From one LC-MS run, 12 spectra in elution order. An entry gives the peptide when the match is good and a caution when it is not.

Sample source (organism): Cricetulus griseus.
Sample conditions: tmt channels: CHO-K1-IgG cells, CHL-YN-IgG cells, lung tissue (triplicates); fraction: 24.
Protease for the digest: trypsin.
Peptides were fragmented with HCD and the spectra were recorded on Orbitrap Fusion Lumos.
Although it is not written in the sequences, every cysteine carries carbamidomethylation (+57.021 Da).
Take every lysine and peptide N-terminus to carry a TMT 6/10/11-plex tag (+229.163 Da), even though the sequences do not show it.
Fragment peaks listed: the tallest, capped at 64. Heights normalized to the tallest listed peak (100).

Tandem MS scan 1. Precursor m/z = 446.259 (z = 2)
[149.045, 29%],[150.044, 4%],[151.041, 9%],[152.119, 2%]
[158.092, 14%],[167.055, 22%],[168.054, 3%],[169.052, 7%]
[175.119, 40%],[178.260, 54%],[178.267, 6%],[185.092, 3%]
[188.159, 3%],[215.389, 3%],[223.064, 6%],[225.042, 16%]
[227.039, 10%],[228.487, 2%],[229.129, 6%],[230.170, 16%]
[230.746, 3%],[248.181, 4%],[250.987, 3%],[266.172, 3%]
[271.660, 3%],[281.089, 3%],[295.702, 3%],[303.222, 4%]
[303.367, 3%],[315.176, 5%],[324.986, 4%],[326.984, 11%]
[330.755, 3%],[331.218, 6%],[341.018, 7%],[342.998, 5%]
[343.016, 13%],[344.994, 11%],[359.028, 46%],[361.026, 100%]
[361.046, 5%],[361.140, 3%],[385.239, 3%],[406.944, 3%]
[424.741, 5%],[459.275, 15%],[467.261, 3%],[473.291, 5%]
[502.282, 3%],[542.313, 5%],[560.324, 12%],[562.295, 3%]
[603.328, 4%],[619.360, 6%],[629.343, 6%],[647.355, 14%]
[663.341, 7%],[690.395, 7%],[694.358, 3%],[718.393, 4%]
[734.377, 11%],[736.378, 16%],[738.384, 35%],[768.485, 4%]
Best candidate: no peptide assigned
Neutral mass: 890.503 Da

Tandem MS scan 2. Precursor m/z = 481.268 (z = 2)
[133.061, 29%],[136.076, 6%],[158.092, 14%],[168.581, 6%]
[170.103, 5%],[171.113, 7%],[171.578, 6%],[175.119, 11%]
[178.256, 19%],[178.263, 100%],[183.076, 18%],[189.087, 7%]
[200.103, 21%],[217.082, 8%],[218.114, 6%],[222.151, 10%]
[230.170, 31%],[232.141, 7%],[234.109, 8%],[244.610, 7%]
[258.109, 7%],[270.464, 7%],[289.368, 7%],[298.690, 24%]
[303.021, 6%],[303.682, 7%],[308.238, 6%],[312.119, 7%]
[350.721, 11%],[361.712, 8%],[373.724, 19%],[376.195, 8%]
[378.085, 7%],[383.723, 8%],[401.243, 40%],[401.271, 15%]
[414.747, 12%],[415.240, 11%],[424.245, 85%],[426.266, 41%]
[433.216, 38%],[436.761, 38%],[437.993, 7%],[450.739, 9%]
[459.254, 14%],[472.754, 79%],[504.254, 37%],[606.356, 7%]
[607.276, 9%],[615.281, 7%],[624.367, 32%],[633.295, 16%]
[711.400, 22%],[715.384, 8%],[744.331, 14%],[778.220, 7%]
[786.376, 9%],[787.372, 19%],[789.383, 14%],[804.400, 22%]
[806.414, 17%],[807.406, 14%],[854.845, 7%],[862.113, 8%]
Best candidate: none found
Neutral mass: 960.521 Da

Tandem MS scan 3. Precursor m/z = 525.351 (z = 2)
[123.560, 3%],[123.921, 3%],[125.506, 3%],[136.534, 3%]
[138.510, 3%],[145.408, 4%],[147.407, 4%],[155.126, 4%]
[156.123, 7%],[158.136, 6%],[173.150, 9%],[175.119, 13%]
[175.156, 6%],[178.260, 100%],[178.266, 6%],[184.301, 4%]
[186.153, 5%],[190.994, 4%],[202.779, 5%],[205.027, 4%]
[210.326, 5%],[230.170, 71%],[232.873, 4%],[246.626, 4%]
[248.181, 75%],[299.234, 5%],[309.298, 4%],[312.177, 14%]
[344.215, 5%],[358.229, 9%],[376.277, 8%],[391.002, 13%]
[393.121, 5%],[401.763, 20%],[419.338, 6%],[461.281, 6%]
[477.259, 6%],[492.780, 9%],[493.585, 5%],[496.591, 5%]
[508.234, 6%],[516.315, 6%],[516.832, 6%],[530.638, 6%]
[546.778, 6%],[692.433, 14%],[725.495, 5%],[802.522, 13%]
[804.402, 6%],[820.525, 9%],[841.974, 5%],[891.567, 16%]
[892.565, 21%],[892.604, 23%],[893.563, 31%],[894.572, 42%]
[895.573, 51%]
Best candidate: unidentified
Neutral mass: 1048.687 Da

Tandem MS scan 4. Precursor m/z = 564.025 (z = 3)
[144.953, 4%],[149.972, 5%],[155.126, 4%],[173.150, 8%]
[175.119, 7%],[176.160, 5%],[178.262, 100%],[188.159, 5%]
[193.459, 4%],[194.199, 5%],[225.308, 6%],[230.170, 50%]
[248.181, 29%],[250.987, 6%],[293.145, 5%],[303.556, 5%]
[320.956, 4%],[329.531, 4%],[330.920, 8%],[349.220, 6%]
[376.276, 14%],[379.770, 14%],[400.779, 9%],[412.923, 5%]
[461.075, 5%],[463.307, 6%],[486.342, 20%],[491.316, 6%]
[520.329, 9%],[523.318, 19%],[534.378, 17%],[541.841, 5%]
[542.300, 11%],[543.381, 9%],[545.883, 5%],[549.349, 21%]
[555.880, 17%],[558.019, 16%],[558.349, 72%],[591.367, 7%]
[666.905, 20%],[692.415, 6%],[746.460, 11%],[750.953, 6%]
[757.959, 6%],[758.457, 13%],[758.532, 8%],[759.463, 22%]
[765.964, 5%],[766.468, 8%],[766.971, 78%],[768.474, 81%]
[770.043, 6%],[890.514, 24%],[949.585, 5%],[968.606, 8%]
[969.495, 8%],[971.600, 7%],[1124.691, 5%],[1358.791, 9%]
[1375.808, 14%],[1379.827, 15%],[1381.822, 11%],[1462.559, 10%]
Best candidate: KGRPTTAGSK (fairly confident, 90%)
Mods: only the fixed ones; Backbone bonds with an ion: 6 of 9; Neutral mass: 1689.053 Da
Annotated peaks:
ion	m/z
y1	376.276
y2	463.307
y3	520.329
y4	591.367
y5	692.415
y7	890.514
b3++	400.779
b5-NH3++	491.316
b6-NH3++	541.841
p-H2O+++	558.019
p-NH3+++	558.349
tag ion	230.170

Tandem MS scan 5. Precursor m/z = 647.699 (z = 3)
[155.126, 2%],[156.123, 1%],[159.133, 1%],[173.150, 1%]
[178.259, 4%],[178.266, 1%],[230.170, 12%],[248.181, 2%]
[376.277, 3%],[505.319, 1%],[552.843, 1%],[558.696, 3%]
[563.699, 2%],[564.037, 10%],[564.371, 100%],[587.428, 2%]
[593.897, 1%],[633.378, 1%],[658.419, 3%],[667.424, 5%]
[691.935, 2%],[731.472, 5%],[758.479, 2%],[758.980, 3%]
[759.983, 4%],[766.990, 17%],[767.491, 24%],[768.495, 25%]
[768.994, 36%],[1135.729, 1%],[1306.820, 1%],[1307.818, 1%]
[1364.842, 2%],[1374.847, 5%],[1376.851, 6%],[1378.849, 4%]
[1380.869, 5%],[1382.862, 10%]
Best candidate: unidentified
Neutral mass: 1940.075 Da

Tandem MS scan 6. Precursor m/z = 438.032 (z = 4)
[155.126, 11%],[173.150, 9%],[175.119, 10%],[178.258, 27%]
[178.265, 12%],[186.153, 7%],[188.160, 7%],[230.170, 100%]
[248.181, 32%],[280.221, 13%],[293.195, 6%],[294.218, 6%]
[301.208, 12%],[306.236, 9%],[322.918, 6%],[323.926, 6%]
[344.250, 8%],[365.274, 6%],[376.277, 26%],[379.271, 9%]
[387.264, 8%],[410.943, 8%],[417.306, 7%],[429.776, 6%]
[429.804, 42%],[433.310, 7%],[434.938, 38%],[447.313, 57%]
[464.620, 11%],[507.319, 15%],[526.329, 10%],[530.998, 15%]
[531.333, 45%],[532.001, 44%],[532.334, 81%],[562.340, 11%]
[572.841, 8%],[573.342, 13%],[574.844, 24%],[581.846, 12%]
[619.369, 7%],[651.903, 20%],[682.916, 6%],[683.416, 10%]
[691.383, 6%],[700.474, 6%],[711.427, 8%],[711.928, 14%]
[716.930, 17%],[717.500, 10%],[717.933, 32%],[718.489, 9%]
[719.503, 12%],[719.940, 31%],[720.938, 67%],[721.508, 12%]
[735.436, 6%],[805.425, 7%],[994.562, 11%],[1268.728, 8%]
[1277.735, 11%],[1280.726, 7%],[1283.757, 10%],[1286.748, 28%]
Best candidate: KKNEDAK (confident, 98%)
Mods: only the fixed ones; Backbone bonds with an ion: 6 of 6; Source protein: DNA topoisomerase 2-alpha (TOP2A, P41515); Protein positions: 18-24; Species: Cricetulus griseus; Neutral mass: 1748.099 Da
Annotated peaks:
ion	m/z
y1	376.277
y2	447.313
y3	562.340
y4	691.383
y5	805.425
y6++	581.846
b1++	294.218
b5++	651.903
b5+++	434.938
y6-H2O++	572.841
tag ion	230.170

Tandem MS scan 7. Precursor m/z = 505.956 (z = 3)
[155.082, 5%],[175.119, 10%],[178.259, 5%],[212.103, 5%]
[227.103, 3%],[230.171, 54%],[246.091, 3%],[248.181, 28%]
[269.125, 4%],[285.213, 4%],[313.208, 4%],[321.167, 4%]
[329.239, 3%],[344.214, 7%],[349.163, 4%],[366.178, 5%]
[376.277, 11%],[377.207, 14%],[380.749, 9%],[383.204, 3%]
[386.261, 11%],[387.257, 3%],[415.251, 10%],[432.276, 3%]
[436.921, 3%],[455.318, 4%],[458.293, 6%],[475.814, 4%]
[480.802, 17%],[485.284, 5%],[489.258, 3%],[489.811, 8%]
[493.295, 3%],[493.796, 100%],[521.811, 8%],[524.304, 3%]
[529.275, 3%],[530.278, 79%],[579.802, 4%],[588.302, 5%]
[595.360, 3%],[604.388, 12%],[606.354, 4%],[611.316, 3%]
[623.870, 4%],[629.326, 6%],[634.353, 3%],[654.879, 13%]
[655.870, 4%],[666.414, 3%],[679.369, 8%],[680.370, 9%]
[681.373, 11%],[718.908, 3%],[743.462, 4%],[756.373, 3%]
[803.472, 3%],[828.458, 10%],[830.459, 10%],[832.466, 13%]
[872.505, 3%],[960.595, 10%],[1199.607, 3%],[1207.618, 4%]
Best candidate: NADPERVEK (fairly confident, 85%) or other (doubtful, 15%)
Mods: only the fixed ones; Backbone bonds with an ion: 6 of 8; Neutral mass: 1514.846 Da
Annotated peaks:
ion	m/z
y1	376.277
y3	604.388
y4++	380.749
y6++	493.796
b1	344.214
b2	415.251
b3	530.278
b5	756.373
y4-NH3	743.462
y5-NH3	872.505
y6-NH3++	485.284
a2	387.257
int PER	383.204
int PERVE	611.316
tag ion	230.171

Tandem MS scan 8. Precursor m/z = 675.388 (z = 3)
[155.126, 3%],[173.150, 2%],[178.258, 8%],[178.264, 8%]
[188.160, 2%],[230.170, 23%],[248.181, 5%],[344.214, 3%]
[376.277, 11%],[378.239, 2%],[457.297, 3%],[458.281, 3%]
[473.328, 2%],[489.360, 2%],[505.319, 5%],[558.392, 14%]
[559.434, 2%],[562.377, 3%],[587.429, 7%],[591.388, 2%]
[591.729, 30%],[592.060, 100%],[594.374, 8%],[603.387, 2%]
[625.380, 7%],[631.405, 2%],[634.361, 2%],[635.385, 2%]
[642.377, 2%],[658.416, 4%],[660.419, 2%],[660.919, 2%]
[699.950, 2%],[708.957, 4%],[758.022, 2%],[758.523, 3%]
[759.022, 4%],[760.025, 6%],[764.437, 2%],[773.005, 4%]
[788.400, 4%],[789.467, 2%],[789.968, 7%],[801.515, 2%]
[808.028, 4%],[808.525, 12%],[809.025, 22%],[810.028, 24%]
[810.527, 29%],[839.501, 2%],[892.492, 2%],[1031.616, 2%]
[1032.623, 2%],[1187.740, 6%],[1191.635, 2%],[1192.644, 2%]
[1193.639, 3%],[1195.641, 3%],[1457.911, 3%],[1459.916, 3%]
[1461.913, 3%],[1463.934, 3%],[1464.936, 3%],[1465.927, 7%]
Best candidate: no reliable match
Neutral mass: 2023.142 Da

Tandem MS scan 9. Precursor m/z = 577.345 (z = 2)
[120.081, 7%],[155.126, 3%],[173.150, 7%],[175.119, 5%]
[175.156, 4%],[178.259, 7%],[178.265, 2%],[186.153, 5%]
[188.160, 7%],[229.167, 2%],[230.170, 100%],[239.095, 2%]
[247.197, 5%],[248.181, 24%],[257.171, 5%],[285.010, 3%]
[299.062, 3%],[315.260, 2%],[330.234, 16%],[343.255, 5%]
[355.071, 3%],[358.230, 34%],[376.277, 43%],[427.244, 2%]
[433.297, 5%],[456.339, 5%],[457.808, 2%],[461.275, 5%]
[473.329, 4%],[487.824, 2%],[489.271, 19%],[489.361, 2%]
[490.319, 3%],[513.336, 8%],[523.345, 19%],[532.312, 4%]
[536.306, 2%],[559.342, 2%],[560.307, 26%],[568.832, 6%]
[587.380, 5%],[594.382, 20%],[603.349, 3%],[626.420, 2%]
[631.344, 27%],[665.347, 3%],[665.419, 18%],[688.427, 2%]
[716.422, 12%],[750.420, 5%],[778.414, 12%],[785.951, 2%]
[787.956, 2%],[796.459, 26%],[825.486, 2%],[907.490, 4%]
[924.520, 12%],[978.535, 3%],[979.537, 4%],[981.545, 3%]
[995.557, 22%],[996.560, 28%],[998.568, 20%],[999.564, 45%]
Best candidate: no reliable match
Neutral mass: 1152.675 Da

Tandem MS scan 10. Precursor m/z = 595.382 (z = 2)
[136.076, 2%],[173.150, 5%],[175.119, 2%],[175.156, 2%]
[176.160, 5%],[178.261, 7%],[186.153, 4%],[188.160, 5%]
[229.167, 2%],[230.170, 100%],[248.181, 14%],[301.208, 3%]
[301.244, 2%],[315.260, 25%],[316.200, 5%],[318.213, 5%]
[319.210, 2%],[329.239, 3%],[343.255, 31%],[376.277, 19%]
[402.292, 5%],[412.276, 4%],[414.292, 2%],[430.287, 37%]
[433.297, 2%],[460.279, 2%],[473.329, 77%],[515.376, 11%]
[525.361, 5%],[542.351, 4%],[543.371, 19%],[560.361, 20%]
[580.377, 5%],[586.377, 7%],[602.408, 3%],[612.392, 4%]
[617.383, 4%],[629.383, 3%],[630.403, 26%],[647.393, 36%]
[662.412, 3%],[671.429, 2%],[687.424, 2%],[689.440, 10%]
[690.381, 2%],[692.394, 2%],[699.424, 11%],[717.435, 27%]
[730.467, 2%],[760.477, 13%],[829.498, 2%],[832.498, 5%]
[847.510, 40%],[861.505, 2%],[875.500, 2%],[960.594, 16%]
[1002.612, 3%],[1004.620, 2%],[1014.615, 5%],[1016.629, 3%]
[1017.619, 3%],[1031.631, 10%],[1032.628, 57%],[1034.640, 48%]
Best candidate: TVISSPK (leaning, 80%) or other (doubtful, 20%)
Neutral mass: 1188.749 Da
Annotated peaks:
ion	m/z
y1	376.277
y2	473.329
y3	560.361
y4	647.393
y5	760.477
b2	430.287
b3	543.371
b4	630.403
b5	717.435
y3-H2O	542.351
y4-H2O	629.383
b2-H2O	412.276
b3-H2O	525.361
b4-H2O	612.392
b5-H2O	699.424
a2	402.292
a3	515.376
a4	602.408
a5	689.440
p-H2O++	586.377
tag ion	230.170

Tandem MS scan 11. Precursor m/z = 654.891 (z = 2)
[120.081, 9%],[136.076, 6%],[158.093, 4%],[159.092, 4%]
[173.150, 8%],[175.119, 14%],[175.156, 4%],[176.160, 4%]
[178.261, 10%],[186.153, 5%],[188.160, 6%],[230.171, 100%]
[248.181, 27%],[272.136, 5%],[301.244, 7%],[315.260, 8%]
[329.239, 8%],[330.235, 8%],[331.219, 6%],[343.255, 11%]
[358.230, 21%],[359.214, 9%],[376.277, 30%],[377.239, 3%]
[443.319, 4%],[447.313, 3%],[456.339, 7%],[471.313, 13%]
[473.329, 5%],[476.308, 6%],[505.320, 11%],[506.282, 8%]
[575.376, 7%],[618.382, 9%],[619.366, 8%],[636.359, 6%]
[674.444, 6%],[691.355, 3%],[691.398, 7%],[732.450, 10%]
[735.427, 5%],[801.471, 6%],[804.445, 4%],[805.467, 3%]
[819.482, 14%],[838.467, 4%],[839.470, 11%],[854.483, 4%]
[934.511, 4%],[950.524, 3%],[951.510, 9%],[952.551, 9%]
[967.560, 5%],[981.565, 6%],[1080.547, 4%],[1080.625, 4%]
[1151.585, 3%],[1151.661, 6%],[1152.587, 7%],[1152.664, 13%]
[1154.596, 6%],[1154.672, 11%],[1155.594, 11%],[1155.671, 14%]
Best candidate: not identified
Neutral mass: 1307.767 Da

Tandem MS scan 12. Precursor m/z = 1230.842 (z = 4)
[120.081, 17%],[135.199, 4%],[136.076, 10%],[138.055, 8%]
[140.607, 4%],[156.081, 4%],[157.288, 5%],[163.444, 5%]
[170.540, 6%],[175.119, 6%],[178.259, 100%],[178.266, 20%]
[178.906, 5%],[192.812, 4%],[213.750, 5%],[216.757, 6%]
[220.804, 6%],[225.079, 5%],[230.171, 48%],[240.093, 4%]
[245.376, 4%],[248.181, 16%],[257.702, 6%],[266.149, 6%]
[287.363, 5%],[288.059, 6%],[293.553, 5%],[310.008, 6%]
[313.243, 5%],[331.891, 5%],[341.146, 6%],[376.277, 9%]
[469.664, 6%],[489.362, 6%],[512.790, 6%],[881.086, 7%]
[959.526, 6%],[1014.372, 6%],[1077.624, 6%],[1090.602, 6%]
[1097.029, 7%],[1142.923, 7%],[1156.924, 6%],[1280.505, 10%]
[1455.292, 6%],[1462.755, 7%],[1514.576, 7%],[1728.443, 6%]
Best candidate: unidentified
Neutral mass: 4919.339 Da